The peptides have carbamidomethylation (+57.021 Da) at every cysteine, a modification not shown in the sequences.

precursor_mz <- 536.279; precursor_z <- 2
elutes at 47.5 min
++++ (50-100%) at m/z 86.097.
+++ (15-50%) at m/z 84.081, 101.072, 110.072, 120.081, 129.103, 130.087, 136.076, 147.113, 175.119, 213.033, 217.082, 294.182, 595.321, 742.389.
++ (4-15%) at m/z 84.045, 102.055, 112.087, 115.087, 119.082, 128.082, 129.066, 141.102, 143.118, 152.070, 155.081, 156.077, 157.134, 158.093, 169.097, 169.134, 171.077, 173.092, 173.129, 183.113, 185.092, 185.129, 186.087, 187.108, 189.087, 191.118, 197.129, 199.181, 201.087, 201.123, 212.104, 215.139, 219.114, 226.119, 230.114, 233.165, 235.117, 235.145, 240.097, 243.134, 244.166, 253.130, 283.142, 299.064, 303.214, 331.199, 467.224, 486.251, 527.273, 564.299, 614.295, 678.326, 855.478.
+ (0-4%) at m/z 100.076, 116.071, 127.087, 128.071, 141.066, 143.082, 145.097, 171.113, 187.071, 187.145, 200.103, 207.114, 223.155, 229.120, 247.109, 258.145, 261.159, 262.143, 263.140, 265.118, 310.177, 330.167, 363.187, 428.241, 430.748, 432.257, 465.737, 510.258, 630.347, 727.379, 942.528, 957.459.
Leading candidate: TDLFYERK, probability 99%
Mods: none
Molecular formula: C49H74N12O15
Residues the ladder does not order: T1-D2
Fragment ions: 147.11 [y1 +K], 303.21 [y2 +R], 432.26 [y3 +E], 595.32 [y4 +Y], 742.39 [y5 +F], 855.48 [y6 +L], 428.24 [y6++], 217.08 [b2 +TD], 330.17 [b3 +L], 129.10 [y1-H2O], 130.09 [y1-NH3], 363.19 [y5-NH3++], 189.09 [a2], 527.27 [precursor-H2O++], 84.05 [imm E-H2O], 84.08 [imm K-NH3], 86.10 [imm L/I], 102.06 [imm E], 112.09 [imm R-NH3], 120.08 [imm F], 136.08 [imm Y]

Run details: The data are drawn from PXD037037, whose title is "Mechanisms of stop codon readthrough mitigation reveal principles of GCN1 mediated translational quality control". Organisms in this study: Caenorhabditis elegans and Homo sapiens. The sample was digested using trypsin. Measured on Q Exactive HF (HCD).